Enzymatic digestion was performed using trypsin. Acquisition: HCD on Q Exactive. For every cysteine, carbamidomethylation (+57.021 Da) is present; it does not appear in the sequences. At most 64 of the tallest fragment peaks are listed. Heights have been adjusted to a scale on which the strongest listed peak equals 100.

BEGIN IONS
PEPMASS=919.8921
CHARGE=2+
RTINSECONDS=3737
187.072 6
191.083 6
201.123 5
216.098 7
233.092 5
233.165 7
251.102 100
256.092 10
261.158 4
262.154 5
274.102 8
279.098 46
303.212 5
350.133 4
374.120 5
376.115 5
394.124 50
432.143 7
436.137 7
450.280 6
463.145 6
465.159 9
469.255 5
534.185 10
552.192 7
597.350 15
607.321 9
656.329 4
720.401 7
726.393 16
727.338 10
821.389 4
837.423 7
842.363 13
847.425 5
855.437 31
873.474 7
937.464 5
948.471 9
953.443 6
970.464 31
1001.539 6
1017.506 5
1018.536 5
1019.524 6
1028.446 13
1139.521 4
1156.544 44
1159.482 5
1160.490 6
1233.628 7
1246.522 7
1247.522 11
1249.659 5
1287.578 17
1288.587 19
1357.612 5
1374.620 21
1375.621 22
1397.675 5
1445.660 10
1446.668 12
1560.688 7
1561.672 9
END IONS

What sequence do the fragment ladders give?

Precursor m/z 919.8921 at 2+ works out to 1837.770 Da neutral mass.

Starting from water plus a proton (19.018), the y series reads from the C-terminus:
y2 303.212: +284.194 = possibly K + R
y3 450.280: +147.068 = F
y4 597.350: +147.070 = F
y5 726.393: +129.043 = E
y6 855.437: +129.044 = E
y7 970.464: +115.027 = D
y8 1156.544: +186.080 = W
y9 1287.578: +131.034 = M
y10 1374.620: +87.042 = S
y11 1445.660: +71.040 = A
y12 1560.688: +115.028 = D
From the last y ion to the whole peptide (MH+): 278.09 = possibly D + Y, or F + M, or M + M(+15.99)

The b series goes from the N-terminus, and its starting value is a proton (1.007):
b2 279.098: +278.091 = possibly D + Y, or F + M, or M + M(+15.99)
b3 394.124: +115.026 = D
b4 465.159: +71.035 = A
b5 552.192: +87.033 = S

What the steps support is <278.091>DASMWDEEFF<284.194>; they leave the rest open.

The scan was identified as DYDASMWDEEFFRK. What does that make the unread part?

- DY: calculated 278.090, observed 278.091
- RK: calculated 284.196, observed 284.194
Calculated mass 1837.762 Da; observed 1837.770 Da.

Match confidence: near certain, 99%
Identified fragments: [(187.072, "internal-DA"), (251.102, "a2"), (256.092, "internal-DAS-H2O"), (274.102, "internal-DAS"), (279.098, "b2"), (303.212, "y2"), (350.133, "internal-YDA"), (374.120, "internal-DEE"), (376.115, "b3-H2O"), (394.124, "b3"), (450.280, "y3"), (465.159, "b4"), (534.185, "b5-H2O"), (552.192, "b5"), (597.350, "y4"), (726.393, "y5"), (837.423, "y6-H2O"), (855.437, "y6"), (953.443, "y7-NH3"), (970.464, "y7"), (1139.521, "y8-NH3"), (1156.544, "y8"), (1287.578, "y9"), (1288.587, "y9 isotope"), (1374.620, "y10"), (1375.621, "y10 isotope"), (1445.660, "y11"), (1446.668, "y11 isotope"), (1560.688, "y12")]